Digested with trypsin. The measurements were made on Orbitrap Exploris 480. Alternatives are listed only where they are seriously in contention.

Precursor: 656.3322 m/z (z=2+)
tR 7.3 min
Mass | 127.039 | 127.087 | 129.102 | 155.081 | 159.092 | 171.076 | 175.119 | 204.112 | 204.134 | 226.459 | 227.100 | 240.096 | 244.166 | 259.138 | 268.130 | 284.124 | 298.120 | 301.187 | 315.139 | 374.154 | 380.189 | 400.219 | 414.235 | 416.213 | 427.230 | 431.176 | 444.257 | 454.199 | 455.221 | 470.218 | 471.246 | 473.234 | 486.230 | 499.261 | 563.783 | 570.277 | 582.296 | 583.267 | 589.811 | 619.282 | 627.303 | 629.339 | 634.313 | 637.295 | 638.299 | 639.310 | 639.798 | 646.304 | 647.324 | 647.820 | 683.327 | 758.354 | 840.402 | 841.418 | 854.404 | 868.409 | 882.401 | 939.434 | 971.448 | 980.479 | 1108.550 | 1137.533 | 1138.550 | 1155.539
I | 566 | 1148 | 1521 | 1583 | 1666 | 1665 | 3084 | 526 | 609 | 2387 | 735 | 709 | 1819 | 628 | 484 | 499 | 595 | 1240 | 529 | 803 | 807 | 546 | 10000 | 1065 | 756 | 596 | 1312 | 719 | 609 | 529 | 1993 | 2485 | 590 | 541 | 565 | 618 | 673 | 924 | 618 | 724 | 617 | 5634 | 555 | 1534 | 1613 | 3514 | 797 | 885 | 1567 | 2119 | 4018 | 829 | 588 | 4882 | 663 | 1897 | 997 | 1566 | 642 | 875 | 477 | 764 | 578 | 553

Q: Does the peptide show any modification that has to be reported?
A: None.

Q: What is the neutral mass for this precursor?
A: 1310.650 Da = 2 × (m/z − 1.00728).

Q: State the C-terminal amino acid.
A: Residue: arginine (R).

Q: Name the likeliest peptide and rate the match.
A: WQRPDGQPATR
Estimated probability: 99%
Alternatives: n/a

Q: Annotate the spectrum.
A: {"159.092": "W immonium", "175.119": "y1", "259.138": "y2-NH3", "298.120": "b2-NH3", "427.230": "y4-NH3", "444.257": "y4", "471.246": "b3", "499.261": "y9²⁺", "629.339": "y6", "647.324": "precursor-H2O²⁺", "647.820": "precursor-NH3²⁺", "683.327": "b5", "841.418": "y8", "868.409": "b7", "1108.550": "y10-NH3", "1137.533": "b10"}

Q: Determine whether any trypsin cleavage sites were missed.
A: No site was missed.

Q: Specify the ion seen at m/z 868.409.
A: The peak at m/z 868.409 comes from b7, that is, the first 7 residues (WQRPDGQ), charge 1+.

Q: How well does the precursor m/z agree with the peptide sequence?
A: We calculate m/z 656.3313, so the error is +1.4 ppm.

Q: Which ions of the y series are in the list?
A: y1, y4, y6, y8 and y9.